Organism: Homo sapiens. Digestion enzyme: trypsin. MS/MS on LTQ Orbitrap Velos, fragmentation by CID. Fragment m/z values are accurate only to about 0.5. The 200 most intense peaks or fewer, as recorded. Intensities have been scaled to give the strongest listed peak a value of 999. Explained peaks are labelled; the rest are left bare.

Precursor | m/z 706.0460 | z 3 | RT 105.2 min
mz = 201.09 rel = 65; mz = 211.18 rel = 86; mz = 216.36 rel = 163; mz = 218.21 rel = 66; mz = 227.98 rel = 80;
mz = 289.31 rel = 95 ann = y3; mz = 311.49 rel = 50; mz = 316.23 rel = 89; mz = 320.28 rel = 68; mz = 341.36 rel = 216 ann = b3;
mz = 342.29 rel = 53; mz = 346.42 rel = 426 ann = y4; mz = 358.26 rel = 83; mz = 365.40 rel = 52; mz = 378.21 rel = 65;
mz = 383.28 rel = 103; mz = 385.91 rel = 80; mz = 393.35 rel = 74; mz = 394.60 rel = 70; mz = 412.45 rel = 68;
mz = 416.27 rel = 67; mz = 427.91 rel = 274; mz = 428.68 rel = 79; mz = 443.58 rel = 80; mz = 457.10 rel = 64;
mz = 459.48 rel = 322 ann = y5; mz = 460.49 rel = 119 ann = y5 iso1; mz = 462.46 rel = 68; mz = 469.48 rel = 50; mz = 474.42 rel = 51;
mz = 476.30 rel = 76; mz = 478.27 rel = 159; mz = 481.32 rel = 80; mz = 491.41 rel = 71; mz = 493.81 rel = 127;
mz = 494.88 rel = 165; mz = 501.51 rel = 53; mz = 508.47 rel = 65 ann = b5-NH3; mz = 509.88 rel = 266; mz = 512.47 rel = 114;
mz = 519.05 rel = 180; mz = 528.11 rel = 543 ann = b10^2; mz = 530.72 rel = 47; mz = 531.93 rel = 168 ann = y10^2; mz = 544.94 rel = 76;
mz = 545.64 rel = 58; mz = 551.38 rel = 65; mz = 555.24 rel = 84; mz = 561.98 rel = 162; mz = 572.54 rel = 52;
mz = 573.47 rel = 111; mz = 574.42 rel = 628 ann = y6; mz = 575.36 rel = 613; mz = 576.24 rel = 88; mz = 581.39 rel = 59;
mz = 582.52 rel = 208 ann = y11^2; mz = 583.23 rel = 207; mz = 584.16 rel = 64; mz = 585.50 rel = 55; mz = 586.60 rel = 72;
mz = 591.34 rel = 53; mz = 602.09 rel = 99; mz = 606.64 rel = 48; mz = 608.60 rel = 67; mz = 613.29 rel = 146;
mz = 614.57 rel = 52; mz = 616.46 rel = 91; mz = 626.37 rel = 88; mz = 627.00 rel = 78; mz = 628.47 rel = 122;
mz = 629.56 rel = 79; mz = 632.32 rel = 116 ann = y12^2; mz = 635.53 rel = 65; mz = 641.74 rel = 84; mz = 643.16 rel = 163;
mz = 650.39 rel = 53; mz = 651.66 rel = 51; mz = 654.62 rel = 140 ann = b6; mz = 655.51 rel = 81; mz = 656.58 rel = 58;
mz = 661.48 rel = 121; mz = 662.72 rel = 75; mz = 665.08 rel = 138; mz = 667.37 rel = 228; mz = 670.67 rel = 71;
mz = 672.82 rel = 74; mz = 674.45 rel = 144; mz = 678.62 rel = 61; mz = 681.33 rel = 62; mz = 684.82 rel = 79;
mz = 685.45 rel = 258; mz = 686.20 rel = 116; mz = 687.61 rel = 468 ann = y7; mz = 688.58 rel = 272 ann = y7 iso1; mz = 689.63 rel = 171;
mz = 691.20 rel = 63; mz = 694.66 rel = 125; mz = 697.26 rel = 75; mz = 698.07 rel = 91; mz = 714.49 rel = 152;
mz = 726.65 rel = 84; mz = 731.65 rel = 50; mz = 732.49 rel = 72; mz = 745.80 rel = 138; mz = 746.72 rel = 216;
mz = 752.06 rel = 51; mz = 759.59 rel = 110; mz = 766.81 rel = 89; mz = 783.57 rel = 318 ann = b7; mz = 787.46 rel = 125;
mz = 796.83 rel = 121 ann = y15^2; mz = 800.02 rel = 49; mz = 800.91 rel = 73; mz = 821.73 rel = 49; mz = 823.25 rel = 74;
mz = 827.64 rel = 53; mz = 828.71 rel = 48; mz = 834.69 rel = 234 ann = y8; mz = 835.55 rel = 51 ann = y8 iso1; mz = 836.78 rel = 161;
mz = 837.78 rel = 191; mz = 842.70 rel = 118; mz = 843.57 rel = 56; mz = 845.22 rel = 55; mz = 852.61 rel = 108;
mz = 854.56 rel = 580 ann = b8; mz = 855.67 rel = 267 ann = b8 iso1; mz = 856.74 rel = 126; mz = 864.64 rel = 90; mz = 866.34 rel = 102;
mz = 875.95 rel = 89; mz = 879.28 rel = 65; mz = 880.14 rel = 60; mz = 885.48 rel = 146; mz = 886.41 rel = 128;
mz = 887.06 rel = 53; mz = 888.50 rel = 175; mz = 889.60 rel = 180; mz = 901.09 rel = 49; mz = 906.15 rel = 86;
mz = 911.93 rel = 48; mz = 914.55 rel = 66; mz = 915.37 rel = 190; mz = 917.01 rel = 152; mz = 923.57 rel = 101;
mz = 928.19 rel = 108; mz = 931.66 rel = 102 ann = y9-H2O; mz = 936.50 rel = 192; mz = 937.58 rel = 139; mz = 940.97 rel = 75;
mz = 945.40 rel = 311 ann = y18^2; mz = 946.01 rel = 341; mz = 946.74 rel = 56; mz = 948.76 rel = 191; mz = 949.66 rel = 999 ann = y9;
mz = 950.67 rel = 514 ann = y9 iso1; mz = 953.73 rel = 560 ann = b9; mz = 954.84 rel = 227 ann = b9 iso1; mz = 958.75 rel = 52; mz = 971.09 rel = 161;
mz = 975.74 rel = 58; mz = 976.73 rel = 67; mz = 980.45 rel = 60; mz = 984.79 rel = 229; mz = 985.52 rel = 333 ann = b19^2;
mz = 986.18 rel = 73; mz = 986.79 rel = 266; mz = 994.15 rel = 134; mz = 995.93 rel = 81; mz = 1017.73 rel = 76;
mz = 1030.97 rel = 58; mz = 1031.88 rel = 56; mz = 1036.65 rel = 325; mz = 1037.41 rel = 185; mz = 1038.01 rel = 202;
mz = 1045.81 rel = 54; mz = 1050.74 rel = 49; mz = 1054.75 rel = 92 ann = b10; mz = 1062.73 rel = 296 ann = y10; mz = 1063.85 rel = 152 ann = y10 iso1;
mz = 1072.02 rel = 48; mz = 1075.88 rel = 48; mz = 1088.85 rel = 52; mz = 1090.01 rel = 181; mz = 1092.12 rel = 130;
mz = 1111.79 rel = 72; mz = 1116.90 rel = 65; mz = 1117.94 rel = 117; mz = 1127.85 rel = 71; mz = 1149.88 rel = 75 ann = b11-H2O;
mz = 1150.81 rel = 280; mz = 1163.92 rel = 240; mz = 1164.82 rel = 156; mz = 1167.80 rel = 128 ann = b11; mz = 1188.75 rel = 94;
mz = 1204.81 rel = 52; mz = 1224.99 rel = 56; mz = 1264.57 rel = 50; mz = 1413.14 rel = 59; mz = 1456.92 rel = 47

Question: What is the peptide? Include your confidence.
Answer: VQLLAEEAVTLDM(+15.99)LDLGAAK (0.99)

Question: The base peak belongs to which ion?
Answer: m/z 949.66 is due to y9, that is, the last 9 residues (DMLDLGAAK), charge 1+.

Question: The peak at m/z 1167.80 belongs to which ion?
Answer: The peak at m/z 1167.80 belongs to b11, i.e. the first 11 residues (VQLLAEEAVTL), charge 1+.